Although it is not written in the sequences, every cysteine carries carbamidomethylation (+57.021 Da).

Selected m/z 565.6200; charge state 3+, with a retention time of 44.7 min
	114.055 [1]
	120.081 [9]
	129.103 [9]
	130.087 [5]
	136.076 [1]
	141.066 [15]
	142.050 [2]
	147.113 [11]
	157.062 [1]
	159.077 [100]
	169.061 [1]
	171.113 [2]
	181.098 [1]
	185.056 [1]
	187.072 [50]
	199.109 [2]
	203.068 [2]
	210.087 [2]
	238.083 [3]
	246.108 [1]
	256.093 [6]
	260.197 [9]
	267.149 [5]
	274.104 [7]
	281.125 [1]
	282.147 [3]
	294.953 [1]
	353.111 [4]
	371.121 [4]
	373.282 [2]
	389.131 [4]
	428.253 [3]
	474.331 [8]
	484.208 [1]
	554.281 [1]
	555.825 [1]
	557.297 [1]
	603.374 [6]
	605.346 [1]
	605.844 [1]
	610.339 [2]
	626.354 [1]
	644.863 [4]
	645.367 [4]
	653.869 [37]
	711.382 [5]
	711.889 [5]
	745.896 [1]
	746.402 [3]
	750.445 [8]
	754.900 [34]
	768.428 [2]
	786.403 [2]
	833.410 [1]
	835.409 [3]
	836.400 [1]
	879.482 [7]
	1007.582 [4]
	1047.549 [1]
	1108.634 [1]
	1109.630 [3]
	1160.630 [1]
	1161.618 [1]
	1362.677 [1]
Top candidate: DASDPTTKEFETLIK
Estimated confidence: 99%
Modifications: none | Monoisotopic mass: 1693.8410 Da | Error: -1.7 ppm | Share of listed intensity explained: 84% | Backbone bonds with an ion: 13 of 14 | Organism: Homo sapiens | Neutral mass: 1693.838 Da | Order not shown by the fragments: D1-A2
Fragment matches:
| m/z | ion |
|---|---|
| 159.077 | a2 |
| 187.072 | b2 |
| 653.869 | y11++ |
| 754.900 | y13++ |
| 147.113 | y1 |
| 129.103 | y1-H2O |
| 260.197 | y2 |
| 120.081 | imm F |
| 750.445 | y6 |
| 474.331 | y4 |
| 274.104 | b3 |
| 879.482 | y7 |
| 603.374 | y5 |
| 256.093 | b3-H2O |
| 130.087 | y1-NH3 |
| 711.889 | y12++ isotope |
| 711.382 | y12++ |
| 645.367 | y11-H2O++ isotope |
| 371.121 | b4-H2O |
| 1007.582 | y8 |
| 644.863 | y11-H2O++ |
| 389.131 | b4 |
| 428.253 | internal PTTK |
| 171.113 | internal PT-CO |
| 203.068 | internal SD |
| 373.282 | y3 |
| 199.109 | internal PT |
| 246.108 | a3 |
| 169.061 | b2-H2O |
| 1108.634 | y9 |
| 605.844 | y10++ isotope |
| 557.297 | internal PTTKE |
| 745.896 | y13-H2O++ |
| 181.098 | internal PT-H2O |
| 605.346 | y10++ |
| 185.056 | internal SD-H2O |

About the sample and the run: The biological source of the sample is Homo sapiens. Precursors were fragmented using HCD.